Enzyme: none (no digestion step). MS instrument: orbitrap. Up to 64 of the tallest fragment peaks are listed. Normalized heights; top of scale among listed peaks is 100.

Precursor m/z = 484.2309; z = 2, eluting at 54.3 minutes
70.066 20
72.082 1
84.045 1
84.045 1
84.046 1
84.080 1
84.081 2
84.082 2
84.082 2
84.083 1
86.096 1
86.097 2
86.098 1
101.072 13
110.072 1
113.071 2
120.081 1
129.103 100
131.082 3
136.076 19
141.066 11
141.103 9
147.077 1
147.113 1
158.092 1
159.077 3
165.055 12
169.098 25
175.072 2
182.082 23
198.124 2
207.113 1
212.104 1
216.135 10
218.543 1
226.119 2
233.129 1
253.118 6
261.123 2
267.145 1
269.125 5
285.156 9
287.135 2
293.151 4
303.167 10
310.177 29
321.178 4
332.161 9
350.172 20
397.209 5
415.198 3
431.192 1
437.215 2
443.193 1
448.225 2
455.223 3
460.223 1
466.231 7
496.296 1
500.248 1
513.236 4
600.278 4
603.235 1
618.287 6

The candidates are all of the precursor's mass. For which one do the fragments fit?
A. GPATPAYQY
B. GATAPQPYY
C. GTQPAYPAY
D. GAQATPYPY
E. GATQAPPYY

(C)
Per candidate, the matched b and y ions number 2 for A, 1 for B, 8 for C, 1 for D and 1 for E.

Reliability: 99%
What each peak is:
70.07  imm P
84.05  imm Q-NH3
101.07  imm Q
131.08  a2
136.08  imm Y
141.07  b2-H2O
159.08  b2
182.08  y1
253.12  y2
269.13  b3-H2O
287.14  b3
332.16  y3-H2O
350.17  y3
437.22  b5-H2O
455.22  b5
460.22  QPAY internal
500.25  PAYPA internal
513.24  y4
600.28  b6-H2O
618.29  b6